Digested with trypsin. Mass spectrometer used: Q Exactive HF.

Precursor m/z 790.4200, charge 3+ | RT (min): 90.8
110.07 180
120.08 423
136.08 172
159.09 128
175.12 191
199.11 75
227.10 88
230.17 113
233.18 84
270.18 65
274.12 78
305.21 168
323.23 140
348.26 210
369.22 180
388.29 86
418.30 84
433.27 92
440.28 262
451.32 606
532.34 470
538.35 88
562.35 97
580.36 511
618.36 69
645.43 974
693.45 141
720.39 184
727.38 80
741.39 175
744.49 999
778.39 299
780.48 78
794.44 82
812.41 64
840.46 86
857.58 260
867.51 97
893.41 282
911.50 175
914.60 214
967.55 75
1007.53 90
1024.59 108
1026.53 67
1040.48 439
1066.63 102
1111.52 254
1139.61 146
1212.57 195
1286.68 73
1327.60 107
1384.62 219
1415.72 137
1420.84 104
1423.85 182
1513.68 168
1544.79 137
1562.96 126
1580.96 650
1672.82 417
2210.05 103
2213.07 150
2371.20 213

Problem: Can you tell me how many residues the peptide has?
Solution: The peptide is 21 residues long.

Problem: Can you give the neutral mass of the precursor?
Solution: 2368.238 Da, obtained as 3 × (m/z − 1.00728).

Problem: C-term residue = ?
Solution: Arginine, i.e. R.

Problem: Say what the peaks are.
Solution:
- 175.12: y1
- 618.36: y6
- 778.39: y7
- 893.41: y8
- 1040.48: y9
- 1111.52: y10
- 1212.57: y11
- 1327.60: y12
- 1384.62: y13
- 433.27: b2
- 532.34: b3
- 645.43: b4
- 744.49: b5
- 857.58: b6
- 914.60: b7
- 120.08: F immonium
- 305.21: whole tag

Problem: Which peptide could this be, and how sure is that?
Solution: [TMTpro]-GAVIVLGAGDTAFDC[Carbamidomethyl]ATSALR [0.99]